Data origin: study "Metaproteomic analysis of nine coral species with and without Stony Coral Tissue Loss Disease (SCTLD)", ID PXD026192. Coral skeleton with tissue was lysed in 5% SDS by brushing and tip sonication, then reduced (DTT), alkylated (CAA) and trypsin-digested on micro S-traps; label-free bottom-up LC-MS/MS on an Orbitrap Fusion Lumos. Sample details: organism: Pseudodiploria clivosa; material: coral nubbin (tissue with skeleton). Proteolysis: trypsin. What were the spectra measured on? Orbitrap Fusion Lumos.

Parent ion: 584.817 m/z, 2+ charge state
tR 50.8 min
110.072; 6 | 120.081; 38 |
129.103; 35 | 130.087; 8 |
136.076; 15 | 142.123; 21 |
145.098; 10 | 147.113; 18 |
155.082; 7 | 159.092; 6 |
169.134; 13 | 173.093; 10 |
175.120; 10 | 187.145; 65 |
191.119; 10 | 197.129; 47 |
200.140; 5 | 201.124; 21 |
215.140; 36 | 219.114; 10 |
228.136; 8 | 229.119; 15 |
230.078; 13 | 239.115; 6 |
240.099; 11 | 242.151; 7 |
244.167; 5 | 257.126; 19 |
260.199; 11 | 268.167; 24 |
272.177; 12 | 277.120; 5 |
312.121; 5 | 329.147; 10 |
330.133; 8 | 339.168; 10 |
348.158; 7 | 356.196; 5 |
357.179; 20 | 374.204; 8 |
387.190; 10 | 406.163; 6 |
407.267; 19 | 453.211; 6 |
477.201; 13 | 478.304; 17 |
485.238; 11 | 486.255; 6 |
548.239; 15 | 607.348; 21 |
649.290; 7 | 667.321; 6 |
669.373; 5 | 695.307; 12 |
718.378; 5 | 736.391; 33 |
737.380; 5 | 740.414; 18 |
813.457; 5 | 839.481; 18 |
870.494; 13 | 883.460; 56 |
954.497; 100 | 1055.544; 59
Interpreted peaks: 120.081 (imm F), 129.103 (y1-H2O), 130.087 (y1-NH3), 145.098 (internal-TA-CO), 147.113 (y1), 155.082 (internal-TA-H2O), 173.093 (internal-TA), 187.145 (a2), 191.119 (internal-AF-CO), 197.129 (b2-H2O), 215.140 (b2), 219.114 (internal-AF), 260.199 (y2), 268.167 (b3-H2O), 277.120 (internal-FE), 312.121 (internal-EEA-H2O), 330.133 (internal-EEA), 348.158 (internal-AFE), 406.163 (internal-FEE), 407.267 (y3), 477.201 (internal-AFEE), 478.304 (y4), 607.348 (y5), 718.378 (y6-H2O), 736.391 (y6), 883.460 (y7), 954.497 (y8), 1055.544 (y9)
Sequence: ITAFEEAFLK, firm
Modifications: none | Neutral mass: 1167.619 Da